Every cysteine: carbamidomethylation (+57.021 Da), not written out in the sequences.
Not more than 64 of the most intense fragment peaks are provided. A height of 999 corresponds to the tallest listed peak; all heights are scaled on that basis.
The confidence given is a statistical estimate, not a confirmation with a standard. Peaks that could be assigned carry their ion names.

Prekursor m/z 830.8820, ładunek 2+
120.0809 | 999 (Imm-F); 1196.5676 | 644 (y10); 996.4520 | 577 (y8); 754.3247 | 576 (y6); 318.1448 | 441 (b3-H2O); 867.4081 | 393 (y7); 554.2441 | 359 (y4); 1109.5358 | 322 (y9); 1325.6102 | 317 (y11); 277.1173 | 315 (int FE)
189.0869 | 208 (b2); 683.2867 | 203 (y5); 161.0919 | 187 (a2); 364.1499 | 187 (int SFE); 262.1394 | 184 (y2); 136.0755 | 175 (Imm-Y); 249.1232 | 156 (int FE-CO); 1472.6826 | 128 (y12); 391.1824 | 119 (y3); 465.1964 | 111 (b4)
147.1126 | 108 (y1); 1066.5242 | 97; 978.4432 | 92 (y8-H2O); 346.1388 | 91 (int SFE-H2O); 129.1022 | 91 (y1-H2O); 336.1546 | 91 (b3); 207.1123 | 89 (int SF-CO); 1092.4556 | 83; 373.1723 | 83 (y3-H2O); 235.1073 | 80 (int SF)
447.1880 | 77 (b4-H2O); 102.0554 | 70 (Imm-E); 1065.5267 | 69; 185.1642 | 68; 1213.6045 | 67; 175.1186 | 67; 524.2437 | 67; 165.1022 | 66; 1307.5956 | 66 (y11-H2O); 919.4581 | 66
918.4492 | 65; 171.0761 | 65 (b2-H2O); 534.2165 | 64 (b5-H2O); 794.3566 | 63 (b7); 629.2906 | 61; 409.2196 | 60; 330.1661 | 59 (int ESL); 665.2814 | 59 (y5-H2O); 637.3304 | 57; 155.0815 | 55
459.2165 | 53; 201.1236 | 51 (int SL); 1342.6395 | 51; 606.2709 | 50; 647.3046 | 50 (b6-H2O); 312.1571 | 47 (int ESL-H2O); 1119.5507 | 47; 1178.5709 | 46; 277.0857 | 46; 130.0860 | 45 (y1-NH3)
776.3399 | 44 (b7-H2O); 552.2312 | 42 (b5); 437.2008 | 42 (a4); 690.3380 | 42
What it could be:
1) TSFESLEIAEYEDK [0.99]
PTMs: none; Calculated mass: 1659.7516 Da; Bonds covered: 12 of 13; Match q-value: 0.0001; Source protein: Zn-dependent PLC domain-containing protein (AXG93_3242s1490, A0A176WK08); Taxon: Marchantia polymorpha; Precursor neutral mass: 1659.749 Da

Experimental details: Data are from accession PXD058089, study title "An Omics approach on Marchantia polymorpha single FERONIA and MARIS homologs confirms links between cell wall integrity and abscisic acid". The sample was taken from Marchantia polymorpha. Sample details: run type: fraction series; material: thallus with rhizoids; pooled conditions: Tak-1, Tak-2, Mpfer-1, Mpmri-1; extract: strong cation exchange fractionation; fraction: SCX fraction 5. The digestion used trypsin. For these measurements the instrument was Q Exactive Plus and fragmentation was done by HCD.